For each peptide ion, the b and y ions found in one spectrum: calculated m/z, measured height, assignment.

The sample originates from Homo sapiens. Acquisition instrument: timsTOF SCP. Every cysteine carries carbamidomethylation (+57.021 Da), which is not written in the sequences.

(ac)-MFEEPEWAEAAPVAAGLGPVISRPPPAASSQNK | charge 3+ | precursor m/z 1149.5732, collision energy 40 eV
321.127(0.513) [b2+]
450.169(0.709) [b3+]
498.759(0.943) [y10++]
576.810(0.057) [y11++]
579.212(0.544) [b4+]
620.326(0.791) [y12++]
774.928(1.000) [y15++]
803.439(0.987) [y16++]
805.307(0.449) [b6+]
991.387(0.747) [b7+]
1057.589(0.285) [y22++]
1062.424(0.468) [b8+]
1093.108(0.494) [y23++]
1128.627(0.468) [y24++]
1191.466(0.601) [b9+]
1434.754(0.304) [y29++]

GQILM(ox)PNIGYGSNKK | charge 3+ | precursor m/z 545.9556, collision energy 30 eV
377.198(0.721) [y7++]
389.251(0.182) [y3+]
412.255(0.539) [b4+]
476.283(0.571) [y4+]
533.304(0.539) [y5+]
539.288(1.000) [y10++]
559.291(0.403) [b5+]
612.806(0.428) [y11++]
669.348(0.513) [y12++]
696.367(0.299) [y6+]
725.890(0.643) [y13++]
753.389(0.617) [y7+]
770.387(0.442) [b7+]
866.473(0.610) [y8+]
980.516(0.578) [y9+]
1077.569(0.539) [y10+]
1224.604(0.377) [y11+]

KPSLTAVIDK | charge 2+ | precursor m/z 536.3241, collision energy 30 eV
262.140(0.500) [y2+]
527.319(1.000) [b5+]
646.377(0.805) [y6+]
697.424(0.153) [b7+]
759.461(0.619) [y7+]
810.508(0.356) [b8+]
846.493(0.737) [y8+]
925.535(0.398) [b9+]
943.546(0.356) [y9+]

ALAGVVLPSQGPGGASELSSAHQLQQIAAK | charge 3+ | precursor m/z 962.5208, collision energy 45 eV
313.187(0.567) [b4+]
412.255(0.654) [b5+]
511.324(0.961) [b6+]
530.330(0.365) [y5+]
624.408(0.981) [b7+]
641.349(0.394) [y12++]
658.388(0.240) [y6+]
721.461(1.000) [b8+]
936.551(0.760) [b10+]
946.995(0.452) [y19++]
1036.590(0.452) [y9+]
1131.577(0.894) [y23++]
1188.119(0.981) [y24++]
1237.654(0.683) [y25++]
1491.780(0.423) [b17+]

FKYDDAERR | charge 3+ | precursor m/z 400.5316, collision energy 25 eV
266.154(0.060) [y4++]
276.171(0.036) [b2+]
323.667(0.192) [y5++]
331.220(0.038) [y2+]
335.148(0.012) [b5++]
381.180(0.128) [y6++]
439.234(0.055) [b3+]
460.263(0.033) [y3+]
462.712(1.000) [y7++]
526.760(0.320) [y8++]
531.300(0.060) [y4+]
554.261(0.024) [b4+]
646.327(0.045) [y5+]
669.288(0.043) [b5+]
740.325(0.010) [b6+]
761.354(0.061) [y6+]
924.417(0.038) [y7+]